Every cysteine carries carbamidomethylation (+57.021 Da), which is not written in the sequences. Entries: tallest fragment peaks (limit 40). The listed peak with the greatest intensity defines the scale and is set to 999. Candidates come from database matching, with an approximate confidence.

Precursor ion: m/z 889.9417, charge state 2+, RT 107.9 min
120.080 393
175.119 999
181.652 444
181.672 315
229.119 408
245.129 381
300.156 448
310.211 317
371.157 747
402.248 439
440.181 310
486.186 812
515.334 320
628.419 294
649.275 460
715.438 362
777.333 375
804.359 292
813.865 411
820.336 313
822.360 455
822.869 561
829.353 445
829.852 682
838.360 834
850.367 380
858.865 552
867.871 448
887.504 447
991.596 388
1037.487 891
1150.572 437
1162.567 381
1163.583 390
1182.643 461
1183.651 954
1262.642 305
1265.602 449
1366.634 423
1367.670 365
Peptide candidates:
1. IDALTDLFLQACDAGR 0.99
Modifications: only the fixed ones; Formula: C76H123N21O26S; Precursor mass error: +1.1 ppm; Matched intensity: 33%; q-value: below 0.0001; Source protein: Probable membrane bound polyketide synthase Pks6 (pks6, O86335); Organism: Mycobacterium tuberculosis
Peak identities:
120.080 393 Imm-F
175.119 999 y1
181.652 444 ?
181.672 315 ?
229.119 408 b2
245.129 381 ?
300.156 448 b3
310.211 317 ?
371.157 747 ?
402.248 439 ?
440.181 310 ?
486.186 812 ?
515.334 320 ?
628.419 294 ?
649.275 460 y6
715.438 362 ?
777.333 375 y7
804.359 292 ?
813.865 411 ?
820.336 313 ?
822.360 455 ?
822.869 561 ?
829.353 445 ?
829.852 682 ?
838.360 834 ?
850.367 380 ?
858.865 552 ?
867.871 448 ?
887.504 447 ?
991.596 388 ?
1037.487 891 y9
1150.572 437 y10
1162.567 381 ?
1163.583 390 ?
1182.643 461 ?
1183.651 954 b11-18
1262.642 305 ?
1265.602 449 y11
1366.634 423 y12
1367.670 365 ?

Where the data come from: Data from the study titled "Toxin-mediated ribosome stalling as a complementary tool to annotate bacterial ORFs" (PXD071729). The sample analysed here came from Mycobacterium tuberculosis H37Rv. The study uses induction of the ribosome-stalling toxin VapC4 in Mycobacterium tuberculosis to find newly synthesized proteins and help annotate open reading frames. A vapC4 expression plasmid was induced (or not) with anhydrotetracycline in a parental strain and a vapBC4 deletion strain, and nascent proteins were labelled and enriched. The protease used was trypsin. Acquisition was done on Orbitrap Eclipse.